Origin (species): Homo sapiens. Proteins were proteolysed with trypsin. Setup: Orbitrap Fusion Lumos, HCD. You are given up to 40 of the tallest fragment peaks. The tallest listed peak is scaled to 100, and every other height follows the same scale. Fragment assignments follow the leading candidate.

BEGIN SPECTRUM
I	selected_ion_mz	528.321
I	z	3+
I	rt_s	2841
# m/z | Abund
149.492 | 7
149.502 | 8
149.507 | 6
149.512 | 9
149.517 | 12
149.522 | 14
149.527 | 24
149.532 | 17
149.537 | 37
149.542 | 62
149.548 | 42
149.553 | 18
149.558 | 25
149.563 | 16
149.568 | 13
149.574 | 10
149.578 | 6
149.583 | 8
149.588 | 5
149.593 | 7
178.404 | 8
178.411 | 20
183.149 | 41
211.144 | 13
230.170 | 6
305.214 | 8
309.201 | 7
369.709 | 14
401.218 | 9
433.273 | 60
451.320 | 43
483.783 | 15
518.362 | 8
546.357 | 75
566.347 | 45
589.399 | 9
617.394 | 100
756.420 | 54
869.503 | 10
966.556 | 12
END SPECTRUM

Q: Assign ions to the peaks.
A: 451.320 = y1 | 566.347 = y2 | 756.420 = y3 | 869.503 = y4 | 966.556 = y5 | 483.783 = y5^2+ | 433.273 = b1 | 546.357 = b2 | 617.394 = b3 | 369.709 = y3-18^2+ | 518.362 = a2 | 589.399 = a3 | 183.149 = internal PI-28 | 211.144 = internal PI | 401.218 = internal PIW[Trp->Kynurenin] | 305.214 = cleaved tag

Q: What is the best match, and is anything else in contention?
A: [TMTpro]-QLAPIW[Trp->Kynurenin]DK[TMTpro] (0.90)

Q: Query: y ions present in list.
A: y1, y2, y3, y4 and y5.